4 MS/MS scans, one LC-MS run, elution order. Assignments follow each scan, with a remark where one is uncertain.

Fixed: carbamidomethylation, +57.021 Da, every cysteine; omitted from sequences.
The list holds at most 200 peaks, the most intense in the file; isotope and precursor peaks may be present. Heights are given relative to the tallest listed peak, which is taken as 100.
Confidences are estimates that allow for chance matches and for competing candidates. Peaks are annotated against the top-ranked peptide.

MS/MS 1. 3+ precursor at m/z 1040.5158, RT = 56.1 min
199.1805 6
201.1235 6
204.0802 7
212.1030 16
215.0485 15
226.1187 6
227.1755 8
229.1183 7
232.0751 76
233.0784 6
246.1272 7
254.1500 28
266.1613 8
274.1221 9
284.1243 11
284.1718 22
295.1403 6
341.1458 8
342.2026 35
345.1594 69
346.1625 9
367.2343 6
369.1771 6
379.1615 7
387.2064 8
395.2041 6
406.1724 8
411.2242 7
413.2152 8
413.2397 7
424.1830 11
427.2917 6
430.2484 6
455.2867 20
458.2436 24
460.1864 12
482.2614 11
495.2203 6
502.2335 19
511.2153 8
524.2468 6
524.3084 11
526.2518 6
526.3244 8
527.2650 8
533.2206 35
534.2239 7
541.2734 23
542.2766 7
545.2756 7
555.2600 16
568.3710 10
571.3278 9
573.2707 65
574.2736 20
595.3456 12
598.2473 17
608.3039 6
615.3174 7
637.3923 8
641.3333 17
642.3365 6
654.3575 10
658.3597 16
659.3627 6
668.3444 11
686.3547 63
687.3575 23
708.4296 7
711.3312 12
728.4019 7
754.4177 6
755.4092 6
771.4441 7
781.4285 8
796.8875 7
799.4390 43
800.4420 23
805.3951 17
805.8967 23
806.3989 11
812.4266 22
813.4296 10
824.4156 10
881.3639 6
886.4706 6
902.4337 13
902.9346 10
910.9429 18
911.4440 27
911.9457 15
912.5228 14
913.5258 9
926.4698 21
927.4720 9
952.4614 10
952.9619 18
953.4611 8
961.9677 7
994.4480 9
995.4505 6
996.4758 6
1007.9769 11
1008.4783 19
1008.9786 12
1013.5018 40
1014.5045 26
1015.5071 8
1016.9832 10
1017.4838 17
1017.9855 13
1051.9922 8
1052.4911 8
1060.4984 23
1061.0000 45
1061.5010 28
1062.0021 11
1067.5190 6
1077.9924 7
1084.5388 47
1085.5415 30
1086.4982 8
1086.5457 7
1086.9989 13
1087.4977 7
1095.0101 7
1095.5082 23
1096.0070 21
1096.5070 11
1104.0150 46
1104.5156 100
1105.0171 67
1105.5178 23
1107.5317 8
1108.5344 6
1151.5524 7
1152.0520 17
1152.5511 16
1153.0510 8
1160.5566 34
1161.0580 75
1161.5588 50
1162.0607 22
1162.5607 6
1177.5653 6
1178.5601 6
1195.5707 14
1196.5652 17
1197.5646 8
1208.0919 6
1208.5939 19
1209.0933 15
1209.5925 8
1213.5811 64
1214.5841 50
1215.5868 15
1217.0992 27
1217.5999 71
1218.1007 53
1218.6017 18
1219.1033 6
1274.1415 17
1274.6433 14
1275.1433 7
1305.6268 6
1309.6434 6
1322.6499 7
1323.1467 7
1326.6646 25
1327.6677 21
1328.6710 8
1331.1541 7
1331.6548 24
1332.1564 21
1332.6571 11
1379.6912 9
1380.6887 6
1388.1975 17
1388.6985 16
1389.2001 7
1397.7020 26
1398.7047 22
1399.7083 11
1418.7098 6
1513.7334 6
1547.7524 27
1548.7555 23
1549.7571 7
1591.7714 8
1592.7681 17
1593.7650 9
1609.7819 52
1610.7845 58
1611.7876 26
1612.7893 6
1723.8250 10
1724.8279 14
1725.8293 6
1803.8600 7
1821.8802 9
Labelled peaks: nothing assigned
Suggested sequence: none found

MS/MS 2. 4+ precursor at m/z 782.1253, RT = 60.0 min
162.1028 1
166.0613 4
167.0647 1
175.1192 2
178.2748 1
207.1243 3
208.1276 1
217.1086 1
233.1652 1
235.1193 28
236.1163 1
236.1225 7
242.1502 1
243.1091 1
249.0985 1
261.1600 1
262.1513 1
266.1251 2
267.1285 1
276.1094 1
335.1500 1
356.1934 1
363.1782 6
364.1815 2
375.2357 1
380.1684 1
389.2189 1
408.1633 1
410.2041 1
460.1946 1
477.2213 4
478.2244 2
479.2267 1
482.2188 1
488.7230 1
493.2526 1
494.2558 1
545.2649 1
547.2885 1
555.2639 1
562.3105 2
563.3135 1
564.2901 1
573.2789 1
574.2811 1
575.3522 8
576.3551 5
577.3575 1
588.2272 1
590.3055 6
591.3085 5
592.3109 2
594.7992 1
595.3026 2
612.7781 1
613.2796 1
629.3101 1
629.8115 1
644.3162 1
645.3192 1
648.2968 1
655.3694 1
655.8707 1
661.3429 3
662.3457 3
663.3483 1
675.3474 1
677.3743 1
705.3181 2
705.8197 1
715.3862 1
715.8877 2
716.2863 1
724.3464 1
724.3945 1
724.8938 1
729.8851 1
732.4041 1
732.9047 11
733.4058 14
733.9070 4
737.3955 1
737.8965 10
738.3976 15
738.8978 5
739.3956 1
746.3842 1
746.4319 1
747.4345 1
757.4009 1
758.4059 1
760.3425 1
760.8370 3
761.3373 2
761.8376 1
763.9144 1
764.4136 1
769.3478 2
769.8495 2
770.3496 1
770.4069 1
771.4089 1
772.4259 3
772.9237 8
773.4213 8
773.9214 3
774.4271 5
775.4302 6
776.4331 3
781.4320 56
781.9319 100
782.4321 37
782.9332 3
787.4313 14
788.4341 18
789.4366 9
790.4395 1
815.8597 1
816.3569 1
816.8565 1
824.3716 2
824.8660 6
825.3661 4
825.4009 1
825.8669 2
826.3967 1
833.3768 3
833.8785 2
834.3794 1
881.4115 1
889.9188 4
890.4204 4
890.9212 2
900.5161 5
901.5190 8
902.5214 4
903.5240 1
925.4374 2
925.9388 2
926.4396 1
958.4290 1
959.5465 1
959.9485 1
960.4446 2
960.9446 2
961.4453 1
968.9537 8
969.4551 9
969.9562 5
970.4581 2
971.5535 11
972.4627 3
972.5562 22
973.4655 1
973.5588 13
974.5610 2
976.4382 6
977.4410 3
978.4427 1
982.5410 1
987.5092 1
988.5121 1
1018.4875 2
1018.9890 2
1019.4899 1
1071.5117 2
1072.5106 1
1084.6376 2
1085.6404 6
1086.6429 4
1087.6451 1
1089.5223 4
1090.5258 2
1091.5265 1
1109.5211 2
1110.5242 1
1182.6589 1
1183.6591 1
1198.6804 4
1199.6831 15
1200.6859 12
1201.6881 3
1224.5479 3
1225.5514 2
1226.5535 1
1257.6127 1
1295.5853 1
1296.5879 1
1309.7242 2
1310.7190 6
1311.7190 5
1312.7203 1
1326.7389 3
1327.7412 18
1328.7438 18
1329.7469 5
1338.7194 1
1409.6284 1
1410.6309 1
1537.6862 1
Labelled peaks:
y1 +R	175.12
y2 +C	335.15
y3 +F	482.22
y4 +L	595.30
y5 +E	724.35
y6 +T	825.40
y7 +F	972.46
y8 +H	1109.52
y8^2	555.26
y9 +N[Deamidated]	1224.55
y9^2	612.78
y10 +A	1295.59
y10^2	648.30
y11 +N	1409.63
y11^2	705.32
y12 +Q	1537.69
y12^2	769.35
y13^2 +Q	833.38
y14^2 +I	889.92
y15^2 +A	925.44
y16^2 +S	968.95
y17^2 +V	1018.49
b2 +FL	261.16
b3 +Q	389.22
b5 +GT	547.29
b6 +Q	675.35
b7 +A	746.38
b9 +DD	976.44
b10 +L	1089.52
y12-H2O^2	760.34
y12-NH3^2	760.84
y13-H2O^2	824.37
y13-NH3^2	824.87
y14-NH3^2	881.41
y16-H2O^2	959.95
y16-NH3^2	960.44
b9-H2O	958.43
b10-H2O	1071.51
b12-H2O	1257.61
a2	233.17
y9^2 M+1	613.28
y11^2 M+1	705.82
y12-NH3^2 M+1	761.34
y12-NH3^2 M+2	761.84
y12^2 M+1	769.85
y12^2 M+2	770.35
y13-NH3^2 M+1	825.37
y13-NH3^2 M+2	825.87
y6 M+1	826.40
y13^2 M+1	833.88
y13^2 M+2	834.38
y14^2 M+1	890.42
y14^2 M+2	890.92
y15^2 M+1	925.94
y15^2 M+2	926.44
y16-NH3^2 M+1	960.94
y16-NH3^2 M+2	961.45
y16^2 M+1	969.46
y16^2 M+2	969.96
y16^2 M+3	970.46
y7 M+1	973.47
b9 M+1	977.44
b9 M+2	978.44
y17^2 M+1	1018.99
y17^2 M+2	1019.49
b10-H2O M+1	1072.51
b10 M+1	1090.53
b10 M+2	1091.53
y8 M+1	1110.52
y9 M+1	1225.55
y9 M+2	1226.55
y10 M+1	1296.59
y11 M+1	1410.63
Suggested sequence: FLQGTQADDLVSAIQQNAN[Deamidated]HFTELFCR selected as M+1 (good)

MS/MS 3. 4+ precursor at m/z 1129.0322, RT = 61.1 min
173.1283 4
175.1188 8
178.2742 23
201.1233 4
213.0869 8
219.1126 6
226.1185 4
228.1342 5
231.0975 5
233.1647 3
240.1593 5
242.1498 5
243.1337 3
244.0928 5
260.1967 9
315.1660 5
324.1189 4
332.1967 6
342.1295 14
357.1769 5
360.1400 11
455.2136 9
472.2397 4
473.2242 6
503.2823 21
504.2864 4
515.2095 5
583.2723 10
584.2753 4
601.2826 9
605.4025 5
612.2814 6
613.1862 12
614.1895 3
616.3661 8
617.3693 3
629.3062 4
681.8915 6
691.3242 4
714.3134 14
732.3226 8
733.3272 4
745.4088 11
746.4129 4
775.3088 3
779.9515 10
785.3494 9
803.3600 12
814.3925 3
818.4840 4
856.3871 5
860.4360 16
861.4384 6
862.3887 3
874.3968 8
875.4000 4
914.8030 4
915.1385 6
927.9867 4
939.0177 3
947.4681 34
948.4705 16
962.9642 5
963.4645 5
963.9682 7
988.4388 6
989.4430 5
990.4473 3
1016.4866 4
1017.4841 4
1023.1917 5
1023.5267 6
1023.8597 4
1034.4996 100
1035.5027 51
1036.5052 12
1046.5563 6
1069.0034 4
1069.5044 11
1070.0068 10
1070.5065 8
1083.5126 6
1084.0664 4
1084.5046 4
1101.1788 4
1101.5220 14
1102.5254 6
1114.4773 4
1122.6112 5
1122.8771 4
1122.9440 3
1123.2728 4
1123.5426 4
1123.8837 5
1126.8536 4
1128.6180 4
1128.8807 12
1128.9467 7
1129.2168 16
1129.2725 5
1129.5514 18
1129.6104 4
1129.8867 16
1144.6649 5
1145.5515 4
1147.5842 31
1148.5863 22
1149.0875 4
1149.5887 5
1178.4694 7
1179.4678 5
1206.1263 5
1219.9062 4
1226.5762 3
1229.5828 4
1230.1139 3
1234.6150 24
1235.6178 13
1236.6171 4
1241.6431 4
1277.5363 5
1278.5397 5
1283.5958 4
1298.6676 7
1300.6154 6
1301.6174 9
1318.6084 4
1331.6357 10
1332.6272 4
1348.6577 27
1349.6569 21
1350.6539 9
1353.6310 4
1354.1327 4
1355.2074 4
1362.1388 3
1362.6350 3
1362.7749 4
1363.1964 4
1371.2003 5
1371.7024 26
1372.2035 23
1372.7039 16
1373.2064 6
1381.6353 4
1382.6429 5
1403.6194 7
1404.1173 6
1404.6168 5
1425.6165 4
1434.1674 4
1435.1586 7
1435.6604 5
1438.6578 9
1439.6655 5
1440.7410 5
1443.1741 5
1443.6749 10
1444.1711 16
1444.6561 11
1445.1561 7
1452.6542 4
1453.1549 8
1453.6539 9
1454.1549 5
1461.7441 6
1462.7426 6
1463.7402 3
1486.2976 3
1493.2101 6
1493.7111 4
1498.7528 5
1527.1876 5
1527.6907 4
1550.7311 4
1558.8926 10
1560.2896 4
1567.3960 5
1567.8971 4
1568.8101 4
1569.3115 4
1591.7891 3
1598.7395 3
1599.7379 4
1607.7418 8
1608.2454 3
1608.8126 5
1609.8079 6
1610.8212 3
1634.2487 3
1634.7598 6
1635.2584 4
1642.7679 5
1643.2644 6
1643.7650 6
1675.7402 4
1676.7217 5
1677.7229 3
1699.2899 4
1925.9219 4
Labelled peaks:
y2 +LK	260.20
y4 +NE	503.28
y5 +I	616.37
y6 +E	745.41
y7 +D	860.44
y8 +S	947.47
y9 +S	1034.50
y10 +L	1147.58
y11 +S	1234.62
y12 +N	1348.66
y13 +L	1461.74
y14 +F	1608.81
y23^2	1362.14
y25^2 +VY	1493.21
y28^2 +ANN	1642.77
b2 +ET	231.10
b3 +E	360.14
b4 +L	473.22
b5 +Q	601.28
b6 +M	732.32
b7 +A	803.36
b8 +A	874.40
b9 +N	988.44
b10 +L	1101.52
b11 +Q	1229.58
b12 +A	1300.62
b24^2	1403.62
b25^2 +V	1453.15
y9-H2O	1016.49
y12-NH3	1331.64
y14-NH3	1591.79
y23-NH3^2	1353.63
y24-NH3^2	1435.16
y27-NH3^2	1598.74
y28-NH3^2	1634.25
b2-H2O	213.09
b3-H2O	342.13
b4-H2O	455.21
b5-H2O	583.27
b6-H2O	714.31
b7-H2O	785.35
b8-H2O	856.39
b10-H2O	1083.51
b12-NH3	1283.60
internal SL-CO	173.13
internal SL	201.12
internal NL	228.13
internal LQ	242.15
internal EL	243.13
internal QD	244.09
internal LNS	315.17
internal QEV	357.18
internal TELQ	472.24
y4 M+1	504.29
b5-H2O M+1	584.28
y5 M+1	617.37
b6 M+1	733.33
y6 M+1	746.41
y7 M+1	861.44
b8 M+1	875.40
y8 M+1	948.47
b9 M+1	989.44
b9 M+2	990.45
y9-H2O M+1	1017.48
y9 M+1	1035.50
y9 M+2	1036.51
b10 M+1	1102.53
y10 M+1	1148.59
y10 M+2	1149.59
y11 M+1	1235.62
y11 M+2	1236.62
b12 M+1	1301.62
y12 M+1	1349.66
y12 M+2	1350.65
y23-NH3^2 M+1	1354.13
y23^2 M+1	1362.64
b24^2 M+1	1404.12
b24^2 M+2	1404.62
y24-NH3^2 M+1	1435.66
b25^2 M+1	1453.65
b25^2 M+2	1454.15
y13 M+1	1462.74
y13 M+2	1463.74
y25^2 M+1	1493.71
y14 M+1	1609.81
y14 M+2	1610.82
y28-NH3^2 M+1	1634.76
y28-NH3^2 M+2	1635.26
y28^2 M+1	1643.26
y28^2 M+2	1643.77
Suggested sequence: ETELQMAANLQANNVYQDNER[Deamidated]DQEVFLNSLSSDEINELK (good); alternatively ETELQMAANLQANN[Deamidated]VYQDNERDQEVFLNSLSSDEINELK (speculative)
Same sequence; the site is what is uncertain.

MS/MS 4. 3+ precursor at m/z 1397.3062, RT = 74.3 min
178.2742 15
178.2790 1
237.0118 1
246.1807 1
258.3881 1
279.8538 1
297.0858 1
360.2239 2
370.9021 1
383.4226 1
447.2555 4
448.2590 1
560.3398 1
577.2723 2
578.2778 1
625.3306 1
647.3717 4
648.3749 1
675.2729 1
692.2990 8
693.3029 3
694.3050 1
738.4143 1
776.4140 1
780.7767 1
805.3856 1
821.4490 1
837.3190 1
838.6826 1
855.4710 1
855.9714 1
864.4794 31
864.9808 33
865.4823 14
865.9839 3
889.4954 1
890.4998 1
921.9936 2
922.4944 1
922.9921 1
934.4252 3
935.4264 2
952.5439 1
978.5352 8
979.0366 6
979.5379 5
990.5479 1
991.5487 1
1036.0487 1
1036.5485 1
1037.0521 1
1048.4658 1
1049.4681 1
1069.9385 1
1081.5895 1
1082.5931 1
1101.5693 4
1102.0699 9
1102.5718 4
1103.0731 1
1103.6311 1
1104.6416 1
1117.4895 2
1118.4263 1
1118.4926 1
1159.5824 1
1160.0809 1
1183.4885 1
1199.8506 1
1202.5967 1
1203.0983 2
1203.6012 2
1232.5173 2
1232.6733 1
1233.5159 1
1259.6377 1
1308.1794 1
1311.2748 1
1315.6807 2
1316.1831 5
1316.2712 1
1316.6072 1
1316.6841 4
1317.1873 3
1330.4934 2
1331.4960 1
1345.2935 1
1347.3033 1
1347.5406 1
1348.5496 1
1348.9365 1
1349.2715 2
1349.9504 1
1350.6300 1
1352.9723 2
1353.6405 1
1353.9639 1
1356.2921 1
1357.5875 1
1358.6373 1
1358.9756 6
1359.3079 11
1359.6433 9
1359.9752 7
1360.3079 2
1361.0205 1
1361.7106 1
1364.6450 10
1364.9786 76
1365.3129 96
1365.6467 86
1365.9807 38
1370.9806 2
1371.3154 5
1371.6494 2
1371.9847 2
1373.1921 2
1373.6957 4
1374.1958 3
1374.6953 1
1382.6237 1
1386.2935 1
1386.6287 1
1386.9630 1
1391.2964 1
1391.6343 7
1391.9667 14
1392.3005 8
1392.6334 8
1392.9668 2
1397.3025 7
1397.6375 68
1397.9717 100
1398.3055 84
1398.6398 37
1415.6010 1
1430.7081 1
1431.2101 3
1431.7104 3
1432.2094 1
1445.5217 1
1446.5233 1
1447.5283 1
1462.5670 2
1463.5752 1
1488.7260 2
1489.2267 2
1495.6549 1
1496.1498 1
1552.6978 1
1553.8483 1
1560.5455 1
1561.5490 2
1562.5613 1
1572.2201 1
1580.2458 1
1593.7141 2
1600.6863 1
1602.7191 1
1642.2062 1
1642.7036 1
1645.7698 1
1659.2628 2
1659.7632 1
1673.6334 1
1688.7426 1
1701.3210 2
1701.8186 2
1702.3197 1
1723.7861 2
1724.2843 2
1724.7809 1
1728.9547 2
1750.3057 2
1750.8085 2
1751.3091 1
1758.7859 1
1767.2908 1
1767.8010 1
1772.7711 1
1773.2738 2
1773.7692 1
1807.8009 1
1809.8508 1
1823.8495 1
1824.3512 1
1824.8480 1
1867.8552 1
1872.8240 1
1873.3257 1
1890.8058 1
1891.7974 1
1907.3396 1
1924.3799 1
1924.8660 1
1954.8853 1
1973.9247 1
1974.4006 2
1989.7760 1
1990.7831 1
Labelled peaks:
y2 +VK	246.18
y3 +N	360.22
y4 +S	447.26
y5 +L	560.34
y6 +S	647.37
y7 +E	776.41
y8 +L	889.50
y9 +T	990.55
y10 +L	1103.63
y11 +E	1232.67
y12 +E	1361.71
y15^2 +PLR	864.48
y16^2 +D	921.99
y17^2 +I	978.54
y18^2 +D	1036.05
y19^2 +M	1101.57
y21^2 +SD	1202.60
y23^2 +LL	1315.68
y24^2 +D	1373.19
y25^2 +D	1430.71
b4	577.27
b5 +D	692.30
b6 +L	805.39
b7 +E	934.43
b8 +N	1048.47
b10 +S[Phospho]D	1330.49
b11 +D	1445.52
b12 +D	1560.55
b12^2	780.78
b13 +L	1673.63
b13^2	837.32
b26^2	1600.69
y15-H2O^2	855.47
b5-NH3	675.27
b9-H3PO4	1117.49
b10-H3PO4	1232.52
b11-H3PO4	1347.54
b12-H3PO4	1462.57
b14-H3PO4	1688.74
b16-H3PO4	1890.81
b27-H2O^2	1642.21
b32-NH3^2	1907.34
parent-H3PO4^3	1364.65
parent-H2O^3	1391.30
parent-NH3^3	1391.63
parent^3	1397.30
internal PLREE	625.33
internal PLREEL	738.41
y4 M+1	448.26
b4 M+1	578.28
y6 M+1	648.37
b5 M+1	693.30
b5 M+2	694.31
y15-H2O^2 M+1	855.97
y15^2 M+1	864.98
y15^2 M+2	865.48
y15^2 M+3	865.98
y8 M+1	890.50
y16^2 M+1	922.49
y16^2 M+2	922.99
b7 M+1	935.43
y17^2 M+1	979.04
y17^2 M+2	979.54
y9 M+1	991.55
y18^2 M+1	1036.55
y18^2 M+2	1037.05
b8 M+1	1049.47
y19^2 M+1	1102.07
y19^2 M+2	1102.57
y19^2 M+3	1103.07
y10 M+1	1104.64
b9-H3PO4 M+1	1118.49
y21^2 M+1	1203.10
y21^2 M+2	1203.60
b10-H3PO4 M+1	1233.52
y23^2 M+1	1316.18
y23^2 M+2	1316.68
y23^2 M+3	1317.19
b10 M+1	1331.50
b11-H3PO4 M+1	1348.55
y24^2 M+1	1373.70
y24^2 M+2	1374.20
y24^2 M+3	1374.70
parent-NH3^3 M+1	1391.97
parent-NH3^3 M+2	1392.30
parent-NH3^3 M+3	1392.63
b11 M+1	1446.52
b11 M+2	1447.53
b12-H3PO4 M+1	1463.58
b12 M+1	1561.55
b12 M+2	1562.56
b27-H2O^2 M+1	1642.70
b16-H3PO4 M+1	1891.80
Suggested sequence: RQYEDLENS[Phospho]DDDLLSDMDIDPLREELTLESLSNVK (good)

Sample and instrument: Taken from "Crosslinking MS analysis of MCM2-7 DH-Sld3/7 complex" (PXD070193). Organism: Saccharomyces cerevisiae. The sample: run type: fraction series; material: purified MCM2-7 double hexamer-Sld3/Sld7 protein complex; treatment: BS3 crosslinking; dose: 5 mM BS3; extract: tryptic peptides, size exclusion enriched crosslinked peptides; fraction: SEC fraction 6. The proteins were cleaved with trypsin. The instrument used was Orbitrap Fusion Lumos.